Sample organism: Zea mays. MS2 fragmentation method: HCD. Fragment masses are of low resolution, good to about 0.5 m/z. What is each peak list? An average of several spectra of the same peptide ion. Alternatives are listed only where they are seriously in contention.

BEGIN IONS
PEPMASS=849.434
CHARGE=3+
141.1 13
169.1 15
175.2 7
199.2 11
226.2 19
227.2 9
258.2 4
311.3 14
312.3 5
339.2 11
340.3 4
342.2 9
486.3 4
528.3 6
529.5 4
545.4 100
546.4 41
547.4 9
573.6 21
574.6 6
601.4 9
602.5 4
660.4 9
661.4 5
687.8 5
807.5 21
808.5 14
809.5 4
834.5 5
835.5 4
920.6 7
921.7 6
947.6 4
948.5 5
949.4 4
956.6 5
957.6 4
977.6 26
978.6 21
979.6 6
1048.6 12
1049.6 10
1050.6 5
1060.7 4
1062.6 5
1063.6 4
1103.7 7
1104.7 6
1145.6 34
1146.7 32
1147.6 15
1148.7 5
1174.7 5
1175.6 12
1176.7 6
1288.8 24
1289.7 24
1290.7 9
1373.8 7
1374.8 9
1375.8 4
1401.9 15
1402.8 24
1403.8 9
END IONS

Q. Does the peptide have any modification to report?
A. Yes, it bears carbamidomethylation on C21.

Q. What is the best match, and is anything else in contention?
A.
1. LLDLSYNHFAGGIPAGLFDPC[Carbamidomethyl]LR (99%)

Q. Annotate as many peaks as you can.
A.
ion	m/z
y1	175.2
b3	342.2
y4-17	528.3
y4	545.4
y4 isotope	546.4
y10^2+	573.6
y5	660.4
y5 isotope	661.4
y6	807.5
y7	920.6
b8	956.6
y8	977.6
y8 isotope	978.6
y9	1048.6
y9 isotope	1049.6
b9	1103.7
b9 isotope	1104.7
y10	1145.6
b10	1174.7
b12	1288.8
b12 isotope	1289.7
b13	1401.9

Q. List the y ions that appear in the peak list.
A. y1, y4, y5, y6, y7, y8, y9 and y10.

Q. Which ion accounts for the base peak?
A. m/z 545.4 is due to y4, that is, the last 4 residues (PCLR), charge 1+.

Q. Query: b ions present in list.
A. b3, b8, b9, b10, b12 and b13.